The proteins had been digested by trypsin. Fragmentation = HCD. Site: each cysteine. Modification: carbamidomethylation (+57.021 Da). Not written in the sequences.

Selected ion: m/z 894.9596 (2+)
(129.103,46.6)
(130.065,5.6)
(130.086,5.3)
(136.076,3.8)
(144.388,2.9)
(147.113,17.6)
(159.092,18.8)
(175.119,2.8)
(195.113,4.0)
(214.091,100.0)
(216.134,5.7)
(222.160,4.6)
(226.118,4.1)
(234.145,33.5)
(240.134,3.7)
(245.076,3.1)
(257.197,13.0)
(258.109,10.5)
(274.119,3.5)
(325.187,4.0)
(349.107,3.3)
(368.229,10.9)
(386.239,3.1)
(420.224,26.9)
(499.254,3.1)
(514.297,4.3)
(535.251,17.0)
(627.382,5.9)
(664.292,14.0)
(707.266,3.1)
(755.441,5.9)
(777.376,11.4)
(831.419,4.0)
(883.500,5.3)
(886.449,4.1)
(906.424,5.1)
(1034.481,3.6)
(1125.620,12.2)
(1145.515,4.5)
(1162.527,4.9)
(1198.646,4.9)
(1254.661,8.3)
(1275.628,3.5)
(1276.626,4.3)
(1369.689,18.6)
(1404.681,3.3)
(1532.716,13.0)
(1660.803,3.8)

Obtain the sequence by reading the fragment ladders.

Precursor: m/z 894.9596; charge: 2+; neutral mass: 1787.905 Da.

Start at 19.018 (water plus a proton) and follow the y series from the C-terminus:
y1 147.113: +128.095 = K
y2 234.145: +87.032 = S
y3 420.224: +186.079 = W
y4 535.251: +115.027 = D
y5 664.292: +129.041 = E
y6 777.376: +113.084 = L/I
y7 906.424: +129.048 = E
y8 1034.481: +128.057 = Q
y9 1162.527: +128.046 = Q
y10 1275.628: +113.101 = L/I
y12 1532.716: +257.088 = a gap consistent with C(+57.02) + P, or E + Q
y13 1660.803: +128.087 = K
Subtracting the last y ion from MH+: 128.11 = K

With a proton (1.007) as the starting point, the b ladder from the N-terminus reads:
b2 257.197: +256.190 = possibly K + K
b3 386.239: +129.042 = E
b4 514.297: +128.058 = Q
b5 627.382: +113.085 = L/I
b6 755.441: +128.059 = Q
b7 883.500: +128.059 = Q
b9 1125.620: +242.120 = a gap consistent with E + L/I, or K + N, or N + Q
b10 1254.661: +129.041 = E
b11 1369.689: +115.028 = D
Spacing between the final b ion and MH+ minus water: 401.21 = an unassigned stretch

Peptide matched to the spectrum: KKEQLQQEIEDWSK, computed mass 1787.905 Da. Telling L from I takes more than these masses.

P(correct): 99%
Fragment ions: 129.10 -> y1-H2O; 130.09 -> y1-NH3; 147.11 -> y1; 159.09 -> imm(W); 216.13 -> y2-H2O; 234.15 -> y2; 245.08 -> int(ED); 257.20 -> b2; 258.11 -> int(EQ); 274.12 -> int(WS); 368.23 -> b3-H2O; 386.24 -> b3; 420.22 -> y3; 499.25 -> int(EQLQ); 514.30 -> b4; 535.25 -> y4; 627.38 -> b5; 664.29 -> y5; 755.44 -> b6; 777.38 -> y6; 883.50 -> b7; 886.45 -> precursor-NH3++; 906.42 -> y7; 1034.48 -> y8; 1125.62 -> b9; 1145.52 -> y9-NH3; 1162.53 -> y9; 1254.66 -> b10; 1275.63 -> y10; 1276.63 -> y10 M+1; 1369.69 -> b11; 1532.72 -> y12; 1660.80 -> y13